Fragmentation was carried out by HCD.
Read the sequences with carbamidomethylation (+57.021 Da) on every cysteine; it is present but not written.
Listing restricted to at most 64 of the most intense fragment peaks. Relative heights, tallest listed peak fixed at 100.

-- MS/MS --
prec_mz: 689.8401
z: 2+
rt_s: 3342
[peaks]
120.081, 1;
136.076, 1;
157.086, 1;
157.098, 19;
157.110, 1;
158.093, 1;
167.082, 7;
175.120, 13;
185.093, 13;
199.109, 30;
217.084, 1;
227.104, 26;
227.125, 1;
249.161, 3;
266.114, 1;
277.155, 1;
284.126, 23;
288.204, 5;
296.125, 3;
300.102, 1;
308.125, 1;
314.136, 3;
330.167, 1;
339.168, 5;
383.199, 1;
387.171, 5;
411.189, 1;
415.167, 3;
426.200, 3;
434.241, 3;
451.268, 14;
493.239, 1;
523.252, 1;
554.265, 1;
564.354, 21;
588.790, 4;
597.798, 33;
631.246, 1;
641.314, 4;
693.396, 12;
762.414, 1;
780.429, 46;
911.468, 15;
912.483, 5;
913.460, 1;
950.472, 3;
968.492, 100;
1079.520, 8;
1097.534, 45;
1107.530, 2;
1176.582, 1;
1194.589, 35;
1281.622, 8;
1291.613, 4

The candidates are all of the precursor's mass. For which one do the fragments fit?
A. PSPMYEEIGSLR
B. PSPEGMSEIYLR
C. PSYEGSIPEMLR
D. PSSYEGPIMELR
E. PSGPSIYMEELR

B, namely PSPEGMSEIYLR.

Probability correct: 0.99
Peak annotations: imm(Y) 136.08, a(2) 157.10, y(1)-H2O 157.11, y(1)-NH3 158.09, b(2)-H2O 167.08, y(1) 175.12, b(2) 185.09, int PE-CO 199.11, int SE 217.08, int PE 227.10, int IY-CO 249.16, int PEG-H2O 266.11, int IY 277.16, int PEG 284.13, y(2) 288.20, int SPE-H2O 296.13, int SPE 314.14, int SEI 330.17, b(4) 411.19, int PEGM 415.17, y(3)-NH3 434.24, y(3) 451.27, y(4) 564.35, y(10)-H2O++ 588.79, y(10)++ 597.80, int PEGMSE 631.25, y(11)++ 641.31, y(5) 693.40, y(6)-H2O 762.41, y(6) 780.43, y(7) 911.47, y(8)-H2O 950.47, y(8) 968.49, y(9)-H2O 1079.52, y(9) 1097.53, y(10)-H2O 1176.58, y(10) 1194.59, y(11) 1281.62